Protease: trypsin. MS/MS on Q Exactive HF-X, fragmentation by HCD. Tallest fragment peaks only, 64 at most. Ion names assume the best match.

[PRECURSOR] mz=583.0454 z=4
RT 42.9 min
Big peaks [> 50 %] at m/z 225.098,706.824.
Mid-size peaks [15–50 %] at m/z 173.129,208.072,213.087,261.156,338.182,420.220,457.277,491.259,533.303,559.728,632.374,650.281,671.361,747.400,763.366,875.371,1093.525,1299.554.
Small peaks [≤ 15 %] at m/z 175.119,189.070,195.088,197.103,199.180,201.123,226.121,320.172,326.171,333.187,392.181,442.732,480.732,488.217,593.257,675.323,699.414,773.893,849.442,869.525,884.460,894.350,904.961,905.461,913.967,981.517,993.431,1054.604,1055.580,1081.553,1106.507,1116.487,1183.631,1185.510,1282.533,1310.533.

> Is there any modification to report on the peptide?
No, none.

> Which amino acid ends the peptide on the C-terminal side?
Lysine [K].

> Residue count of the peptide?
The peptide is 22 residues long.

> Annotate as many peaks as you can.
  189.070 b(2)
  261.156 y(2)
  457.277 y(4)
  671.361 y(13)^2+
  699.414 y(6)
  747.400 y(15)-H2O^2+
  849.442 y(17)^2+
  869.525 y(8)
  875.371 b(8)
  904.961 y(18)-H2O^2+
  905.461 y(18)-NH3^2+
  913.967 y(18)^2+
  1054.604 y(10)
  1183.631 y(11)

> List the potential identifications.
MGWKEGEGLGTEGQGIKNPVNK
Assignment confidence: 0.99
Other possibilities: nothing close